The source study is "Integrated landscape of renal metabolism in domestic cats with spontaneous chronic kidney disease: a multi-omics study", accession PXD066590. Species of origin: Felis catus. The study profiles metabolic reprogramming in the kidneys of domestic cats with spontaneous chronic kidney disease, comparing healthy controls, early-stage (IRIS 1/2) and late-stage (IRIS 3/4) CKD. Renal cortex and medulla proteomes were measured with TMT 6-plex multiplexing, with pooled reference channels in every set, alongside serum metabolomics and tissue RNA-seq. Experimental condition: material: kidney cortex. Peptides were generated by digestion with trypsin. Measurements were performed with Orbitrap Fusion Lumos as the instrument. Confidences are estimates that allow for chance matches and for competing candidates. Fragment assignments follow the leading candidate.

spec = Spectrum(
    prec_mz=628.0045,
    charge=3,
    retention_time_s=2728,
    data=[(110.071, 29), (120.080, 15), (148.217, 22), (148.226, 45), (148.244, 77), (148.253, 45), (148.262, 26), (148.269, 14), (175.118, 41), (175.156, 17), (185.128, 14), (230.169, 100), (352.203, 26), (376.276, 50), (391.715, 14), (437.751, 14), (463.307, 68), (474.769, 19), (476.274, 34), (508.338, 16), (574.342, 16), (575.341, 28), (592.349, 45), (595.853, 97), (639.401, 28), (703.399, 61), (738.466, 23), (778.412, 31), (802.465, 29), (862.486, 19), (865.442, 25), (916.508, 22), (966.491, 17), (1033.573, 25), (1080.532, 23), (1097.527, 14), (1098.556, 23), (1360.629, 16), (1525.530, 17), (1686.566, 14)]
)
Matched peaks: tag ion at 230.169 | y1 at 376.276 | y2 at 463.307 | b2 at 476.274 | y3-H2O at 574.342 | b3 at 575.341 | y3 at 592.349 | b4-CH4SO at 639.401 | b4 at 703.399 | b5-CH4SO at 738.466 | y5 at 778.412 | b5 at 802.465 | y6 at 865.442 | b6 at 916.508 | y7 at 966.491 | y8 at 1080.532
Putative IDs:
1. (+229.16)-VM(+15.99)VQVNTSGEESK(+229.16) (prob. 0.99)
Precursor error: -0.1 ppm | Cleavages seen: 10 of 12 | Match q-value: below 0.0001 | Protein match: Pyridoxal phosphate homeostasis protein (PLPBP, A0ABI7ZY91) | Position in protein: 206-218 | Residues whose order the peaks leave open: V1-M2, G9-E10